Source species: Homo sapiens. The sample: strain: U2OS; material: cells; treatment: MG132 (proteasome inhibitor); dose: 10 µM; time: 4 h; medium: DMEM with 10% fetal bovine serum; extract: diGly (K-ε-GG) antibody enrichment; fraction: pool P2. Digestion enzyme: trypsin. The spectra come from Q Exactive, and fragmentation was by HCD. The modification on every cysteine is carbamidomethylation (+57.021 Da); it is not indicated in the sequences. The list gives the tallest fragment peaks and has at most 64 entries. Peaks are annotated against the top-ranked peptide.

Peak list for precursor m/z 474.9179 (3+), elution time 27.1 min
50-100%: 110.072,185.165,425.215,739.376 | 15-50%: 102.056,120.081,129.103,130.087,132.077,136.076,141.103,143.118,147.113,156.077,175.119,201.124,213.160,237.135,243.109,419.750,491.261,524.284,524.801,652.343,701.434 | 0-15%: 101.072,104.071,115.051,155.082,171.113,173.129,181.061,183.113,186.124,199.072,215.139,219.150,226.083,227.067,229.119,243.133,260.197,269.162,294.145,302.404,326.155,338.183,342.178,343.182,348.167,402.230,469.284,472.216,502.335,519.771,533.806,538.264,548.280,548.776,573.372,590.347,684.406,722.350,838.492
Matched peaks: y1 +R 175.119, y2 +Y 338.183, y3 +S 425.215, y4 +V 524.284, y5 +Q 652.343, y6 +S 739.376, y7++ +K[GG] 491.261, y8++ +G 519.771, y9++ +G 548.280, b2 +VL 213.160, y6-NH3 722.350, a2 185.165, int. DGGK[GG] 472.216, Imm-Q 101.072, Imm-Y 136.076
Interpretation: VLDGGK[GG]SQVSYR (confidence 0.99)
Modifications: a diglycine remnant of ubiquitin on K6; Backbone bonds with an ion: 10 of 11; Measured neutral mass: 1421.732 Da